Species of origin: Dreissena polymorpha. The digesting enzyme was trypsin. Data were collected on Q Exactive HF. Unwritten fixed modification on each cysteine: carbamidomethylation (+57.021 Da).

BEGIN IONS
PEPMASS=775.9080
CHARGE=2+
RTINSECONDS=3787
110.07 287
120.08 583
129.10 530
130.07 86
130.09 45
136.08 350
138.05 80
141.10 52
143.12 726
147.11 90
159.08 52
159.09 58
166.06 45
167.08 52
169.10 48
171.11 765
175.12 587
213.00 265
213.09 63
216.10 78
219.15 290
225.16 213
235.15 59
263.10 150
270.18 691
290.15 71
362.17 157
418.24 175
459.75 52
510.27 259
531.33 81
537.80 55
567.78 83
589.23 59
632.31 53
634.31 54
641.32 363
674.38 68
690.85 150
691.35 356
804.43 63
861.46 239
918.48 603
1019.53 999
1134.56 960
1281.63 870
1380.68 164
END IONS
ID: GIVFDTGGLCIKDR (confidence 0.90)
Monoisotopic mass: 1549.7923 Da
Precursor mass error: +5.9 ppm
Explained intensity: 77%
Bond coverage: 12 of 13
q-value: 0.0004
Protein match: Cytosol aminopeptidase domain-containing protein (DPMN_170265, A0A9D4DXI0)
Location: 257-270
Species: Dreissena polymorpha
Residues the ladder does not order: G1-I2
Peak assignments: 120.08 (imm F), 143.12 (a2), 159.08 (internal-TG), 171.11 (b2), 175.12 (y1), 216.10 (internal-TGG), 263.10 (internal-FD), 270.18 (b3), 290.15 (y2), 362.17 (internal-VFD), 418.24 (y3), 459.75 (y8^2), 510.27 (y9^2), 531.33 (y4), 567.78 (y10^2), 632.31 (y11-H2O^2), 641.32 (y11^2), 690.85 (y12^2), 691.35 (y5), 804.43 (y6), 861.46 (y7), 918.48 (y8), 1019.53 (y9), 1134.56 (y10), 1281.63 (y11), 1380.68 (y12)